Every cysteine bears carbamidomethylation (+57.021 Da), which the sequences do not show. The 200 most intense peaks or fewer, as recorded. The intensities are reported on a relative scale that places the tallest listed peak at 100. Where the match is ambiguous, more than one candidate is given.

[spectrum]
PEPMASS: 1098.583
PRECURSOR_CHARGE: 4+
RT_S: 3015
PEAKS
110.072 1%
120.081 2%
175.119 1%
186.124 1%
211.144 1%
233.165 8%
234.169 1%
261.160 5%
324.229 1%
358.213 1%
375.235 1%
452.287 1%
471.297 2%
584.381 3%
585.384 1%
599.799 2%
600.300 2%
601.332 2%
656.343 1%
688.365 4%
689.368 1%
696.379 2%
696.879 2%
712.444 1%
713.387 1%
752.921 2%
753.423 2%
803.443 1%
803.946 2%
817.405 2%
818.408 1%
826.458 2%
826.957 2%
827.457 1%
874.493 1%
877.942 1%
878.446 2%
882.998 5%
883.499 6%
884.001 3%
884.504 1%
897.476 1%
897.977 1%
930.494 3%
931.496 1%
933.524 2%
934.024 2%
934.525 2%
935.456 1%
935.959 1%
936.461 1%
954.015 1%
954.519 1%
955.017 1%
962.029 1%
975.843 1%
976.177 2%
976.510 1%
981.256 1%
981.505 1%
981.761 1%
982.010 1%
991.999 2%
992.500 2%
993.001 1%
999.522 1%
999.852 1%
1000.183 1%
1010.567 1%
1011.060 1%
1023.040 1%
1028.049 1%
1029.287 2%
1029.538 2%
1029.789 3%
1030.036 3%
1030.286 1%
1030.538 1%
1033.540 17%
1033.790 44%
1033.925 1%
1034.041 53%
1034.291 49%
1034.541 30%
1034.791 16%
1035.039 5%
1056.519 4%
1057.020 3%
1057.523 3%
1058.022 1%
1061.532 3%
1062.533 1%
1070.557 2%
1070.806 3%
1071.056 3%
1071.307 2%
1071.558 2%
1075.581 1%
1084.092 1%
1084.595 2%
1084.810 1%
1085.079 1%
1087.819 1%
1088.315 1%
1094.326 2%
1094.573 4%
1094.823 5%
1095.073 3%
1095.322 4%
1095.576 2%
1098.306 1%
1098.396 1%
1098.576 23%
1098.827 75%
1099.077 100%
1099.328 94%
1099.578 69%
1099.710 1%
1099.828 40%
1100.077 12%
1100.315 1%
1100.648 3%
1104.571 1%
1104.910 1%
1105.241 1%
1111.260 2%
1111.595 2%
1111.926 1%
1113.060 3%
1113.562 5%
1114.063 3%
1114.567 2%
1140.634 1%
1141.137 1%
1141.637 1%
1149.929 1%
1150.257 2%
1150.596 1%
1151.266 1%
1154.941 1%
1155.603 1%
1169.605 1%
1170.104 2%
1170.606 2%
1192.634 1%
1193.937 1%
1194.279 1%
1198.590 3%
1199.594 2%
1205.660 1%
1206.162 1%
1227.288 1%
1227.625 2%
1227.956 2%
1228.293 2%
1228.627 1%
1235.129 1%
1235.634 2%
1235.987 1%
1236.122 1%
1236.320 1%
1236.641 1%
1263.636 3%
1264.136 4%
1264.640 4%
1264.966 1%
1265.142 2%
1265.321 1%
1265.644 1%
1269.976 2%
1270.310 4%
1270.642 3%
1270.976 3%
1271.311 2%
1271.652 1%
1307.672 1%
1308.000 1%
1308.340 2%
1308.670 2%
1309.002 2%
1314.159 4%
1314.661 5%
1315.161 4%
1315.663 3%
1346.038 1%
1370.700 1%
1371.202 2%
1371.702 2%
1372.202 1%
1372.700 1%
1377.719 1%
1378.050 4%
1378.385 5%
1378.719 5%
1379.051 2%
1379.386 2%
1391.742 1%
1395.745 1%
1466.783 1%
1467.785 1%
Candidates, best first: {"LFPLIQTMHSNLAGKITGMLLEIDNSELLHMLESPESLR": 0.99}
Modifications: none | Chemical formula: C194H320N50O59S3 | Bond coverage: 27 of 38 | From protein: Polyadenylate-binding protein 4 (PABPC4, Q13310) | Precursor neutral mass: 4390.303 Da | Order not fixed by the main ion series: L1-F2, T7-M8, H9-L12, G14-K15, N25-L28, P35-E36, S37-L38
Interpreted peaks:
1099.077,parent++++ M+2
1099.328,parent++++ M+3
1098.827,parent++++ M+1
1034.041,y37++++ M+2
1034.291,y37++++ M+3
1033.790,y37++++ M+1
1098.576,parent++++
1033.540,y37++++
233.165,a2
883.499,b16++ M+1
261.160,b2
1378.385,y37+++ M+2
882.998,b16++
1314.661,y23++ M+1
1094.823,parent-NH3++++ M+2
1113.562,y19++ M+1
1378.719,y37+++ M+3
1314.159,y23++
1264.640,y22++ M+2
1315.161,y23++ M+2
1378.050,y37+++ M+1
1264.136,y22++ M+1
1056.519,y18++
688.365,y6
1270.310,y34+++ M+1
1094.573,parent-NH3++++ M+1
1270.642,y34+++ M+2
1095.073,parent-NH3++++ M+3
1113.060,y19++
1057.020,y18++ M+1
1315.663,y23++ M+3
884.001,b16++ M+2
1114.063,y19++ M+2
930.494,y8
1263.636,y22++
1061.532,y9
584.381,b5
1057.523,y18++ M+2
1270.976,y34+++ M+3
1198.590,y10
599.799,y10++
1308.340,y35+++ M+2
1227.625,y33+++ M+1
471.297,b4
1371.702,y24++ M+2
976.177,y26+++ M+1
1084.595,b20++ M+1
1170.606,y20++ M+2
1170.104,y20++ M+1
817.405,y7
992.500,y17++ M+1
933.524,b17++
934.024,b17++ M+1
1235.634,y21++ M+1
878.446,y15++ M+1
1371.202,y24++ M+1
1269.976,y34+++
1308.670,y35+++ M+3
120.081,immonium F
991.999,y17++
1094.326,parent-NH3++++
1228.293,y33+++ M+3
1150.257,y31+++ M+1
601.332,y5
826.957,b15++ M+1
1265.142,y22++ M+3
600.300,y10++ M+1
1199.594,y10 M+1
1114.567,y19++ M+3
1227.956,y33+++ M+2
826.458,b15++
934.525,b17++ M+2
358.213,b3
1141.137,b21++ M+1
1169.605,y20++
1141.637,b21++ M+2
1062.533,y9 M+1
1377.719,y37+++
877.942,y15++
324.229,int. PLI
1150.596,y31+++ M+2
993.001,y17++ M+2
976.510,y26+++ M+2
1372.202,y24++ M+3
931.496,y8 M+1
975.843,y26+++
234.169,a2 M+1
1084.092,b20++
1308.000,y35+++ M+1
689.368,y6 M+1
935.456,y16++
884.504,b16++ M+3
818.408,y7 M+1
585.384,b5 M+1
1140.634,b21++
999.852,y27+++ M+1
936.461,y16++ M+2
1149.929,y31+++
935.959,y16++ M+1
827.457,b15++ M+2
1227.288,y33+++
999.522,y27+++
712.444,b6
1058.022,y18++ M+3
1467.785,b13 M+1
1000.183,y27+++ M+2
375.235,y3
1370.700,y24++
1075.581,b20-NH3++
656.343,y11++
175.119,y1
1395.745,b12
110.072,immonium H
1307.672,y35+++
962.029,b18++
452.287,int. PLIQ
1466.783,b13
1235.129,y21++

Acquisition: The analysed material came from Homo sapiens. Sample details: clinical group: histologically normal; time: fetal; material: ovary; extract: basic reversed-phase peptide fractionation; method: basic reversed-phase fractionation, LTQ Orbitrap Velos; fraction: 04. Proteolysis was carried out with trypsin. Fragmentation used: HCD.